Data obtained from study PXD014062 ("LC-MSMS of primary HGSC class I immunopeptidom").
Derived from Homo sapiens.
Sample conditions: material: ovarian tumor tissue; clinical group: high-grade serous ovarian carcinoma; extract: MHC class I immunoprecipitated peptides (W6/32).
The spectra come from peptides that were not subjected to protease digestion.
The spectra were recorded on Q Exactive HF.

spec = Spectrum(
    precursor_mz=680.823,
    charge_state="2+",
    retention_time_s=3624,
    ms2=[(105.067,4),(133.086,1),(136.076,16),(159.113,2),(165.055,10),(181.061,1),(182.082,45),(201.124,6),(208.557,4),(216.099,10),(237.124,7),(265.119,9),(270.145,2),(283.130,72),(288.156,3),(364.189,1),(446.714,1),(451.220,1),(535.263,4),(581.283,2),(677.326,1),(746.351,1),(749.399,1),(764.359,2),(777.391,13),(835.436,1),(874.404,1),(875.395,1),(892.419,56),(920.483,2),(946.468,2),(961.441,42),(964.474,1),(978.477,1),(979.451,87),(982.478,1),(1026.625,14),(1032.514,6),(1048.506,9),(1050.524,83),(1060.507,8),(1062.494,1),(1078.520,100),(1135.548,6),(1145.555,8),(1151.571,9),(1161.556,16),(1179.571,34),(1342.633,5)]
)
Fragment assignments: 182.082 (y1 +Y), 283.130 (y2 +T), 982.478 (y8), 1145.555 (y9 +Y), 216.099 (b2 +SQ), 535.263 (b4 +YR), 777.391 (b6 +LE), 892.419 (b7 +D), 446.714 (b7 2+), 979.451 (b8 +S), 1078.520 (b9 +V), 1179.571 (b10 +T), 265.119 (y2-H2O), 364.189 (y3-H2O), 451.220 (y4-H2O), 964.474 (y8-H2O), 874.404 (b7-H2O), 875.395 (b7-NH3), 961.441 (b8-H2O), 1060.507 (b9-H2O), 1161.556 (b10-H2O), 581.283 (b10-H2O 2+), 749.399 (a6), 1050.524 (a9), 1151.571 (a10), 201.124 (internal VT), 270.145 (internal SVT-H2O), 288.156 (internal SVT), 136.076 (Y immonium)
Rank 1: SQYRLEDSVTY (0.99)
Modifications: none
Molecular formula: C59H89N15O22
Intensity explained: 89%
Bond coverage: 8 of 10
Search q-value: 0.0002
Protein: Complement factor B (CFB, P00751)